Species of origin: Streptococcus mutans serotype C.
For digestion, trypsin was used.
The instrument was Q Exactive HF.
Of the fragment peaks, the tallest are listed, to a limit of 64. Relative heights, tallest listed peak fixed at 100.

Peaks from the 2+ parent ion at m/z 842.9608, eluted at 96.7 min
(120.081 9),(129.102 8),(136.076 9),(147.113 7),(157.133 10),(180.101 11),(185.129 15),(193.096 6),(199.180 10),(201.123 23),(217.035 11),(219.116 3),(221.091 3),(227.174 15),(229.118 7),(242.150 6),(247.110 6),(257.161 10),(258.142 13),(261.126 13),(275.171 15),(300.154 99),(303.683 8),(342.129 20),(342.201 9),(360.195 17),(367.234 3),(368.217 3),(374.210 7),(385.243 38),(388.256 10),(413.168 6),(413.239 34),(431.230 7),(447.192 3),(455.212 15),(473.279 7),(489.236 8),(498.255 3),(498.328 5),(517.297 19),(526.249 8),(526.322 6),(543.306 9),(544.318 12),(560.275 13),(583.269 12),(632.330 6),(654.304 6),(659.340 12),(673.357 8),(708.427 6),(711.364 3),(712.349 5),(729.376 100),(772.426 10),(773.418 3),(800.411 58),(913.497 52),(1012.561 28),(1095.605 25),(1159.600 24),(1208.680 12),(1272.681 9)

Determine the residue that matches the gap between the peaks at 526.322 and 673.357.
Observed 147.035, residue mass 147.035, matched to methionine (M) with oxidation.

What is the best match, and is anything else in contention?
LADIIM(+15.99)VLAPDEIQK (0.99)

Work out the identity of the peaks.
- y1-18, 129.102
- y1, 147.113
- a2, 157.133
- b2, 185.129
- internal II-28, 199.180
- internal DI-28, 201.123
- internal M(+15.99)V-28, 219.116
- internal II, 227.174
- internal DI, 229.118
- internal IQ, 242.150
- internal M(+15.99)V, 247.110
- y2-18, 257.161
- y2-17, 258.142
- internal IM(+15.99), 261.126
- y2, 275.171
- b3, 300.154
- internal PDE, 342.129
- internal DII, 342.201
- internal IM(+15.99)V, 360.195
- internal IIM(+15.99), 374.210
- a4, 385.243
- y3, 388.256
- internal APDE, 413.168
- b4, 413.239
- internal M(+15.99)VLA, 431.230
- internal PDEI, 455.212
- internal IIM(+15.99)V, 473.279
- internal DIIM(+15.99), 489.236
- a5, 498.328
- y4, 517.297
- b5, 526.322
- internal PDEIQ, 583.269
- y5, 632.330
- b6, 673.357
- b7-64, 708.427
- y6-18, 711.364
- y6-17, 712.349
- y6, 729.376
- b7, 772.426
- y7, 800.411
- y8, 913.497
- y9, 1012.561
- y10-64, 1095.605
- y10, 1159.600
- y11-64, 1208.680
- y11, 1272.681

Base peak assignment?
m/z 729.376 is identified as y6, representing the last 6 residues (PDEIQK), charge 1+.